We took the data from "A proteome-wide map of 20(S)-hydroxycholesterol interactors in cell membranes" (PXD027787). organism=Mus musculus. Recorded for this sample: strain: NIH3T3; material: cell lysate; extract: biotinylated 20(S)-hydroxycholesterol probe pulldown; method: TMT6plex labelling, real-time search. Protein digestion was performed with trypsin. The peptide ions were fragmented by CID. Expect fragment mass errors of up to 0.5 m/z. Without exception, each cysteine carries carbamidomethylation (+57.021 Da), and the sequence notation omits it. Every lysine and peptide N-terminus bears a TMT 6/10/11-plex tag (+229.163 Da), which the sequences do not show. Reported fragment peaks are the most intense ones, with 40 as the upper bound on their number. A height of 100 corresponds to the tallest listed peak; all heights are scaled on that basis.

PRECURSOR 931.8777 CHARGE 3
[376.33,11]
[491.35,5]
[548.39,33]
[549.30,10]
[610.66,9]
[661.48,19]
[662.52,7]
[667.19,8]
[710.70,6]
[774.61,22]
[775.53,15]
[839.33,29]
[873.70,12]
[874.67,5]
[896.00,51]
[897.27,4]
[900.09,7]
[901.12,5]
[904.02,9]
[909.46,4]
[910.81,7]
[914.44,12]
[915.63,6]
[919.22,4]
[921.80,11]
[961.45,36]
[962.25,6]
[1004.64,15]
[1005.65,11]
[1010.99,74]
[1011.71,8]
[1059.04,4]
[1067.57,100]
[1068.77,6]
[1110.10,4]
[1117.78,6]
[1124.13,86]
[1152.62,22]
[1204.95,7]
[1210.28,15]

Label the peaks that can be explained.
y(1) +K at 376.33; y(2) +D at 491.35; y(3) +G at 548.39; y(4) +L at 661.48; y(5) +L at 774.61; y(6) +V at 873.70; y(7) +M at 1004.64; y(8) +I at 1117.78; b(8)++ at 610.66; b(9)++ +I at 667.19; b(10)++ +S at 710.70; b(12)++ +EQ at 839.33; b(13)++ +I at 896.00; b(14)++ +M at 961.45; b(15)++ +V at 1010.99; b(16)++ +L at 1067.57; b(17)++ +L at 1124.13; b(18)++ +G at 1152.62; y(3) iso1 at 549.30; y(4) iso1 at 662.52; y(6) iso1 at 874.67; y(7) iso1 at 1005.65

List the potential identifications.
KFVGGSGQISEQIMVLLGDK
Confidence in the match: secure

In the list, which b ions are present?
b8, b9, b10, b12, b13, b14, b15, b16, b17 and b18.

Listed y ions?
y1, y2, y3, y4, y5, y6, y7 and y8.

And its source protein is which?
Amine oxidase [flavin-containing] A (Maoa, Q64133), residues 218 to 237.